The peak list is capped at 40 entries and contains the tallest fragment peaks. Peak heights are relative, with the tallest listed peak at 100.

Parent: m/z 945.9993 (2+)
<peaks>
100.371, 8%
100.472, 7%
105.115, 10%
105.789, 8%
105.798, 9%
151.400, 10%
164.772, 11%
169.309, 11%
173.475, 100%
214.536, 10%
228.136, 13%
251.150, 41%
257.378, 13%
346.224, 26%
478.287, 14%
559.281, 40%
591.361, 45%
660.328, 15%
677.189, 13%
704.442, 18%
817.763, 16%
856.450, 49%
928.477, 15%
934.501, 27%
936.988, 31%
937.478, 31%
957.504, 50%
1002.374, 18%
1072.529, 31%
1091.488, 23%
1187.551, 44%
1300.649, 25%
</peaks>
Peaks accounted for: 559.281 y5; 660.328 y6 +T; 856.450 y8 +PV; 957.504 y9 +T; 1072.529 y10 +D; 1187.551 y11 +D; 1300.649 y12 +I; 251.150 b2 +HL; 591.361 b5 +LNL; 704.442 b6 +I; 934.501 b8 +DD; 346.224 b3-H2O; 936.988 parent-H2O++; 937.478 parent-NH3++; 228.136 int. LN
Proposed sequence: HLLNLIDDTPVTPGETR [firm]
Modifications: none
Elemental formula: C82H135N23O28
Precursor error: -0.3 ppm
Protein: Protein kinase inhibitor (pil1, B6K0R7)
Position in protein: 224-240
Measured neutral mass: 1889.984 Da
Order not fixed by the main ion series: H1-L2, L3-L5, P10-V11, P13-R17

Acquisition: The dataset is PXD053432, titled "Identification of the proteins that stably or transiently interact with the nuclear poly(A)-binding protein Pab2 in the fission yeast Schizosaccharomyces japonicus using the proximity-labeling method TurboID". Source organism: Schizosaccharomyces japonicus. enzyme=trypsin. Setup: Orbitrap Fusion, HCD.